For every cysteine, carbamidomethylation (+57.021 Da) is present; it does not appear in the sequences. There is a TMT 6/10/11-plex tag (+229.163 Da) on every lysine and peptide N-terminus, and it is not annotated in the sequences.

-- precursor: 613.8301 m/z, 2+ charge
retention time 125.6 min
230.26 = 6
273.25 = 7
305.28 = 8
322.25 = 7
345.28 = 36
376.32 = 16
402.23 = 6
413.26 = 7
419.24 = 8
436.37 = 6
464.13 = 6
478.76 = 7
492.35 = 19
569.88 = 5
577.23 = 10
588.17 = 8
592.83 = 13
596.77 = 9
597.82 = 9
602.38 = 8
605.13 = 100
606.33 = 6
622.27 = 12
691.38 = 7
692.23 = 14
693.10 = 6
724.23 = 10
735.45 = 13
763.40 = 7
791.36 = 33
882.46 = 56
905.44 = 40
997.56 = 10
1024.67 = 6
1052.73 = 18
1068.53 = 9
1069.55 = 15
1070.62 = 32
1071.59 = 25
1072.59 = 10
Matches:
#1 DFLWNFR, 99%
Elemental formula: C57[13C]4H84N13[15N]O13
Calculated monoisotopic mass: 1225.6447 Da
Precursor error: +0.8 ppm
Bond coverage: 6 of 6
Protein's organism: Paratrimastix pyriformis
Measured neutral mass: 1225.646 Da
Residues whose order the peaks leave open: none
Fragment ions:
y2: 322.25
y3: 436.37
y4: 622.27
y5: 735.45
y6: 882.46
b1: 345.28
b2: 492.35
b4: 791.36
b5: 905.44
b6: 1052.73
y2-17: 305.28
y3-17: 419.24
a2: 464.13
a3: 577.23
a4: 763.40
a6: 1024.67
parent-18(2+): 605.13

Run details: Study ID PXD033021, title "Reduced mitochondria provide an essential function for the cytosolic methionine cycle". The sample comes from Paratrimastix pyriformis. Sample conditions: material: cells; tmt channels: differential centrifugation subcellular fractions (LOPIT). The proteins had been digested by trypsin. Acquired on Orbitrap Fusion with CID. MS2 resolution: low (0.5 m/z tolerance).